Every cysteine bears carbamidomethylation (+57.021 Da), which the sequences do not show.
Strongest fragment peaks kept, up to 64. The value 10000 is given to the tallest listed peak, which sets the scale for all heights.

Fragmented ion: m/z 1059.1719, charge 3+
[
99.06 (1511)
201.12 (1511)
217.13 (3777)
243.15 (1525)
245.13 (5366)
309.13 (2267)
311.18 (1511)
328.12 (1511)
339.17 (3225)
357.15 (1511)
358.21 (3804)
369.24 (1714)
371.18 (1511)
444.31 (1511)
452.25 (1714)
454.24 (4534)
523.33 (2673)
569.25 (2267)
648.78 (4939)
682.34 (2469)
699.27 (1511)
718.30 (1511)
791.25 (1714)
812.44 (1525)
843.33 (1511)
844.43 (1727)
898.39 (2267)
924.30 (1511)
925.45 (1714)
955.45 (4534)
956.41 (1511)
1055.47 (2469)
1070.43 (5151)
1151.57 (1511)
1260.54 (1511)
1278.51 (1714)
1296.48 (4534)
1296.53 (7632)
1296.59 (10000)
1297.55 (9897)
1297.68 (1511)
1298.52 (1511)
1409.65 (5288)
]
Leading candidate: EVQLEEDPDLQLPFLLPEDGYSCDVVR, probability 60%
Fragment annotation: 339.17 b_3-H2O, 358.21 int LPF, 452.25 b_4-H2O, 648.78 y_11++, 1055.47 b_9, 1296.53 y_11, 1296.59 b_11, 1409.65 y_12

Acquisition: The sample under study is from Homo sapiens. The sample: strain: induced pluripotent stem cell line 606A1, passage 46; material: cell lysate. Proteolysis: trypsin. Spectra were acquired on TripleTOF 5600.